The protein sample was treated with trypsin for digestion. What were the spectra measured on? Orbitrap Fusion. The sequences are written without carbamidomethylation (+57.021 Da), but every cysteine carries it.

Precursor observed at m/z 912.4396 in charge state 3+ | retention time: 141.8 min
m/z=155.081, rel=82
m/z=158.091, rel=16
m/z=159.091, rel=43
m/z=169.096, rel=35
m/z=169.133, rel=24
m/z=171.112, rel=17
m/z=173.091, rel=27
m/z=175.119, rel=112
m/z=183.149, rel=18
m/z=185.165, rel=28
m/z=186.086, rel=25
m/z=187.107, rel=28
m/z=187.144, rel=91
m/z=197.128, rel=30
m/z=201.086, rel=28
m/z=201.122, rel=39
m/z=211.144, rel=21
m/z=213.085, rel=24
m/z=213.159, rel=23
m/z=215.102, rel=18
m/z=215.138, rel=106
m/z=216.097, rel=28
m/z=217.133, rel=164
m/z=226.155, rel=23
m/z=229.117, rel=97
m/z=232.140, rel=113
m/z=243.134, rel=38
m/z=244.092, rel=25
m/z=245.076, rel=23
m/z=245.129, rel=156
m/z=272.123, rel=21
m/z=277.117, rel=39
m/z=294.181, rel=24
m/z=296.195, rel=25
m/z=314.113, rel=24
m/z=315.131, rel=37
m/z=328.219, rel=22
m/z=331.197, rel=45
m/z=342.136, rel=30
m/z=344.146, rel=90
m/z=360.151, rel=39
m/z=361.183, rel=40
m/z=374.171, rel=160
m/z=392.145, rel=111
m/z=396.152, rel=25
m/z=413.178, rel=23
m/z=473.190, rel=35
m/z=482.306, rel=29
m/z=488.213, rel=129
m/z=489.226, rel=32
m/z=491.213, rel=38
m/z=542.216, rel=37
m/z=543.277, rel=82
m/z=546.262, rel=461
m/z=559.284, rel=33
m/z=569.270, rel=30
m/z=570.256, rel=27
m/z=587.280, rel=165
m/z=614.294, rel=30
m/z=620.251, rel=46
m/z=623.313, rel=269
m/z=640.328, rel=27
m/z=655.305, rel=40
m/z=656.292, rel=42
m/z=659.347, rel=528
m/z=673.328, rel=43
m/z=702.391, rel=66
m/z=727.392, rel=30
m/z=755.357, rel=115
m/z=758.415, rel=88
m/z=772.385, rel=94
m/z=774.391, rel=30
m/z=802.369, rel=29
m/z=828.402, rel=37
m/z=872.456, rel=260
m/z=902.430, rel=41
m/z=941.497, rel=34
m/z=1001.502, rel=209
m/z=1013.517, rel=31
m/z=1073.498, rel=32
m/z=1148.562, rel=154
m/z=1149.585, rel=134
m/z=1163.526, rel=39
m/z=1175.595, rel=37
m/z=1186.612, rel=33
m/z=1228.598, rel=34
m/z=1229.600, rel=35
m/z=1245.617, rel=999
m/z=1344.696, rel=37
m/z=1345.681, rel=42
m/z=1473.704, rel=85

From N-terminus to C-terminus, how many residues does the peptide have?
Its length is 25 residues.

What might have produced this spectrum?
GSNTAELVFEDVEVPFENVLGQEGR
Posterior probability: 99%
Alternative assignments: none in contention

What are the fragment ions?
  175.119 y(1)
  232.140 y(2)
  361.183 y(3)
  546.262 y(5)
  659.347 y(6)
  758.415 y(7)
  872.456 y(8)
  1001.502 y(9)
  1148.562 y(10)
  1245.617 y(11)
  623.313 y(11)^2+
  1344.696 y(12)
  360.151 b(4)
  772.385 b(8)
  1163.526 b(11)
  158.091 y(1)-NH3
  1228.598 y(11)-NH3
  342.136 b(4)-H2O
  413.178 b(5)-H2O
  542.216 b(6)-H2O
  655.305 b(7)-H2O
  656.292 b(7)-NH3
  755.357 b(8)-NH3
  902.430 b(9)-NH3
  155.081 internal TA-H2O
  169.133 internal VP-CO
  171.112 internal LG
  173.091 internal TA
  185.165 internal LV-CO
  186.086 internal GQ
  187.107 internal DV-CO
  197.128 internal VP
  201.086 internal AE
  201.122 internal VE-CO
  213.159 internal LV
  215.102 internal DV
  215.138 internal EL-CO
  216.097 internal NT
  217.133 internal PF-CO
  229.117 internal VE
  243.134 internal EL
  244.092 internal EN
  245.076 internal ED
  245.129 internal PF
  277.117 internal FE
  315.131 internal GQE
  344.146 internal EDV
  374.171 internal PFE
  392.145 internal FED
  473.190 internal EDVE
  488.213 internal PFEN
  491.213 internal VFED
  587.280 internal PFENV
  1229.600 y(11)-NH3 isotope

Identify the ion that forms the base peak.
The peak at m/z 1245.617 is y(11): the last 11 residues (PFENVLGQEGR), charge 1+.